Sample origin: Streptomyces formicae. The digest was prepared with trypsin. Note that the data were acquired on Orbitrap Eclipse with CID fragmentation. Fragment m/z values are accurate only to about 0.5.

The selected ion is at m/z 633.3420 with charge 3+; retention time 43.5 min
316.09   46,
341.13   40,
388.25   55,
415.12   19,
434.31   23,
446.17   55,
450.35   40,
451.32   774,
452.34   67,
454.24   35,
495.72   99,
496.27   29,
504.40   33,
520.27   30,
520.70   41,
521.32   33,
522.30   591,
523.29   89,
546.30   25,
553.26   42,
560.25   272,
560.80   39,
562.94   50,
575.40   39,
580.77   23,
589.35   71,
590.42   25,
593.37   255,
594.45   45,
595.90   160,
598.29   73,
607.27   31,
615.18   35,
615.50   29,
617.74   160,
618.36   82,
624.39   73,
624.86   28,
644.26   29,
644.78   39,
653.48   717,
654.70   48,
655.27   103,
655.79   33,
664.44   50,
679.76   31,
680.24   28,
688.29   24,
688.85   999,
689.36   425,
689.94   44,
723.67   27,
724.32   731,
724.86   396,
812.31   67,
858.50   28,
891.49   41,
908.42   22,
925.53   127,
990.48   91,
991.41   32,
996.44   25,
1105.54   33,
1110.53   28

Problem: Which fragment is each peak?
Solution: 451.32 is y1, 452.34 is y1 M+1, 521.32 is b2, 522.30 is y2, 523.29 is y2 M+1, 553.26 is b7++, 575.40 is y3-H2O, 593.37 is y3, 594.45 is y3 M+1, 617.74 is b8++, 653.48 is b9++, 664.44 is y4, 688.85 is b10++, 724.32 is b11++, 908.42 is y6, 990.48 is b6, 991.41 is b6 M+1, 1105.54 is b7

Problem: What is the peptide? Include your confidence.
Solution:
  (tmtpro)-ESQNQVDEAAAK(tmtpro) [firm]